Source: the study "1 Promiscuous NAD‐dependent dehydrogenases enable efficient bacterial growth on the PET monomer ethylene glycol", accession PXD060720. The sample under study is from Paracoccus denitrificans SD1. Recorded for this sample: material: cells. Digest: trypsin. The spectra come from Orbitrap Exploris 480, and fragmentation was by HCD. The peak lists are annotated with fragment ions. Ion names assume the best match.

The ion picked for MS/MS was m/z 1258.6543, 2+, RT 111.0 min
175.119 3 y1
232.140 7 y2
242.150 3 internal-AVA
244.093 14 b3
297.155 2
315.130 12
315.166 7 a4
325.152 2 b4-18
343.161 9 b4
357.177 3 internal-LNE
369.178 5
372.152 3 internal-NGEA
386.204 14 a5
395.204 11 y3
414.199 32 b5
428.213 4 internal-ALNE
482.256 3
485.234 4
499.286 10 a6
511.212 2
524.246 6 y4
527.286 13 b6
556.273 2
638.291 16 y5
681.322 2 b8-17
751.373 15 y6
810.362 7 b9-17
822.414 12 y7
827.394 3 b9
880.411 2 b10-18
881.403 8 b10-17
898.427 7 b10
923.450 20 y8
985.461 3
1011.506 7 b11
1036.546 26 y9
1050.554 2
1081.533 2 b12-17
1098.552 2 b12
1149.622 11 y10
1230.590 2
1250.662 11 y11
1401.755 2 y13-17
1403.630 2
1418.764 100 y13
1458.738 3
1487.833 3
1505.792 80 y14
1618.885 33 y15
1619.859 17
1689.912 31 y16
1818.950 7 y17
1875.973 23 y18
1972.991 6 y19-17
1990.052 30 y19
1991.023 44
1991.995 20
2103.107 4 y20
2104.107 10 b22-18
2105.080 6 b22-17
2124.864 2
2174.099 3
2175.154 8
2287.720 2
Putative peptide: GDAVAINGEALSPATILTALNEYGR, very strong, 99%
PTMs: none
Formula: C109H178N30O38
Calculated mass: 2515.2918 Da
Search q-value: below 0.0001
Protein match: Argininosuccinate synthase (argG, A1AZB7)
Location: 232-256
Organism: Paracoccus denitrificans
Precursor neutral mass: 2515.294 Da
Order not shown by the fragments: G1-A3, P13-A14